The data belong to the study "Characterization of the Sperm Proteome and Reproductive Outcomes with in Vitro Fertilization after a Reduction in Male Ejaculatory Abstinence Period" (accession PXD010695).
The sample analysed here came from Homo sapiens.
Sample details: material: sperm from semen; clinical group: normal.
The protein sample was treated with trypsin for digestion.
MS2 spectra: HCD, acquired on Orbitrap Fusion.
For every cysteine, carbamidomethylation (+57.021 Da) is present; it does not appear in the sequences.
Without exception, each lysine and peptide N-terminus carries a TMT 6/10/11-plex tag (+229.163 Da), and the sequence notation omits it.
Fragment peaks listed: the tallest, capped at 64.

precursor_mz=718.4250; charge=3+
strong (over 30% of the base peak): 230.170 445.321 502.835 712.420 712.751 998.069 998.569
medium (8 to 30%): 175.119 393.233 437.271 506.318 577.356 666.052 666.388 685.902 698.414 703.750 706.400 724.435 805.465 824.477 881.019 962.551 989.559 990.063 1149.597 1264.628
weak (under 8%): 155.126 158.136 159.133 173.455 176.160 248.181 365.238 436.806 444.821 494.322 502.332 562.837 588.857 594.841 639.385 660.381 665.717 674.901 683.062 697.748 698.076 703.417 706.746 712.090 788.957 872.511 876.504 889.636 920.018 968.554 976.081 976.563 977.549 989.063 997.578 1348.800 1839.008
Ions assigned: y1 +R (175.119) | y3 +KK (889.636) | y3(2+) (445.321) | y4(2+) +D (502.835) | y6(2+) +GD (588.857) | y7(2+) +T (639.385) | y8 +A (1348.800) | y8(2+) (674.901) | y9(2+) +V (724.435) | y10(2+) +E (788.957) | y11(2+) +A (824.477) | y12(2+) +L (881.019) | b1 +Y (393.233) | b2 +L (506.318) | b3 +A (577.356) | b4 +E (706.400) | b5 +V (805.465) | b6 +A (876.504) | b7 +T (977.549) | b9 +GD (1149.597) | b10 +D (1264.628) | y3-NH3(2+) (436.806) | y4-NH3(2+) (494.322) | y8-NH3(2+) (666.388) | y12-NH3(2+) (872.511) | a1 (365.238) | prec-H2O(3+) (712.420) | prec-NH3(3+) (712.751) | tag ion (230.170)
Matches:
* YLAEVATGDDKKR, probability 99%
PTMs: only the fixed ones
Elemental formula: C87[13C]12H164N21[15N]3O28
Error: +3.3 ppm
From protein: 14-3-3 protein sigma (SFN, P31947)
Order taken from the database: G8-D9